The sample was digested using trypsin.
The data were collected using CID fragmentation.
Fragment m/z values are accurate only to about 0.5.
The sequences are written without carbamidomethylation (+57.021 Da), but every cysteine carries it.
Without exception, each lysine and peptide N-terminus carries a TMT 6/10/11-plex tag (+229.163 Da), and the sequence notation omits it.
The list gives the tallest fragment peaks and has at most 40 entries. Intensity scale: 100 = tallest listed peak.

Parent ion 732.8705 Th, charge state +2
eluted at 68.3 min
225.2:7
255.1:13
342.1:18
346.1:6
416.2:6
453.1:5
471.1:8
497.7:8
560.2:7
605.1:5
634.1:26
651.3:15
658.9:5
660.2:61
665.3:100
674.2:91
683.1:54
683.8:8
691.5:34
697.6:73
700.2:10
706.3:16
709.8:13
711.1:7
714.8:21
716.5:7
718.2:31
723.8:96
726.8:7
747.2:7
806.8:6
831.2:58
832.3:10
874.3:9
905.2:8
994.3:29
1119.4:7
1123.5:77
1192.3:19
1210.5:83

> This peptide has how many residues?
10 residues long.

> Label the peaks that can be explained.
[(255.1, "y2"), (342.1, "y3"), (453.1, "y4-18"), (471.1, "y4"), (605.1, "b3"), (634.1, "y5"), (674.2, "b9^2+"), (700.2, "b4-18"), (718.2, "b4"), (723.8, "p-18^2+"), (747.2, "y6"), (831.2, "b5"), (832.3, "b5 isotope"), (994.3, "b6"), (1123.5, "b7"), (1210.5, "b8")]

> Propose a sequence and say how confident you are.
NTCIIYESHV [very high, 99%]

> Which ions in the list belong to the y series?
y2, y3, y4, y5 and y6.

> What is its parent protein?
Microfibrillar-associated protein 3-like (Mfap3l, Q9D3X9), residues 400 to 409.

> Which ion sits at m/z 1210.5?
The peak at m/z 1210.5 is assigned to b8, which represents the first 8 residues (NTCIIYES), charge 1+.

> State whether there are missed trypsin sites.
None.